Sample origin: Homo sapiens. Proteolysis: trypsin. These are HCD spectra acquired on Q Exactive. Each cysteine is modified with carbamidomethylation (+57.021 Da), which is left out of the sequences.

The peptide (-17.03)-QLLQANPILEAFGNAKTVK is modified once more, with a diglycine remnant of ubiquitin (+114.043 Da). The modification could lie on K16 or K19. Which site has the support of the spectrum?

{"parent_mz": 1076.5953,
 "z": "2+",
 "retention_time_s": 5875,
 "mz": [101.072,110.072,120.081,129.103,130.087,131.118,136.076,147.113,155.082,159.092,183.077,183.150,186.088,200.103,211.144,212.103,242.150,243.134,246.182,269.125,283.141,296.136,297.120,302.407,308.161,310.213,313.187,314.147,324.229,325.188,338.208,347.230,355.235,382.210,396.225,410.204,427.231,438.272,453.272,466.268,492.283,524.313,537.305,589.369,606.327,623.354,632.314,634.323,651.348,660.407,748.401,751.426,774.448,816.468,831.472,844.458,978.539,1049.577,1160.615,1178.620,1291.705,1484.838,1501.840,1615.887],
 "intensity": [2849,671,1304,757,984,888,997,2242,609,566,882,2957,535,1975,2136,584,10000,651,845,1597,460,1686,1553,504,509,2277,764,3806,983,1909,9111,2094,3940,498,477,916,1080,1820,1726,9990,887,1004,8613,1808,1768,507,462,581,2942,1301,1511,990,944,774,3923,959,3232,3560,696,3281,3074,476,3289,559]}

K16, not K19, is consistent with y1+ at 147.113, y2+ at 246.182 and y3+ at 347.230. The modified residue is K16: (-17.03)-QLLQANPILEAFGNAK(+114.04)TVK.

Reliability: very strong, 99%
Peak identities: 242.15 = int(LQ) | 466.27 = b4+ | 338.21 = b3+ | 537.31 = b5+ | 355.24 = int(LLQ) | 831.47 = y7+ | 314.15 = int(QAN) | 1049.58 = y9+ | 1501.84 = y13+ | 1178.62 = y10+ | 978.54 = y8+ | 1291.71 = y11+ | 183.15 = int(PI-CO) | 651.35 = b6+ | 101.07 = Imm-Q | 310.21 = a3+ | 147.11 = y1+ | 211.14 = int(PI) | 347.23 = y3+ | 200.10 = int(QA) | 325.19 = int(NPI) | 438.27 = a4+ | 589.37 = y4+ | 453.27 = int(PILE) | 748.40 = b7+ | 120.08 = Imm-F | 660.41 = y5+ | 427.23 = int(LQAN) | 524.31 = int(PILEA) | 751.43 = y13++ | 130.09 = y1-NH3+ | 324.23 = int(PIL) | 844.46 = b8-NH3+ | 774.45 = y6+ | 246.18 = y2+ | 313.19 = int(LQA) | 129.10 = y1-H2O+ | 1160.62 = y10-H2O+ | 243.13 = int(LE) | 212.10 = int(NP) | 634.32 = b6-NH3+ | 1615.89 = y14+ | 186.09 = int(AN) | 623.35 = a6+ | 396.23 = int(ANPI) | 283.14 = int(ANP)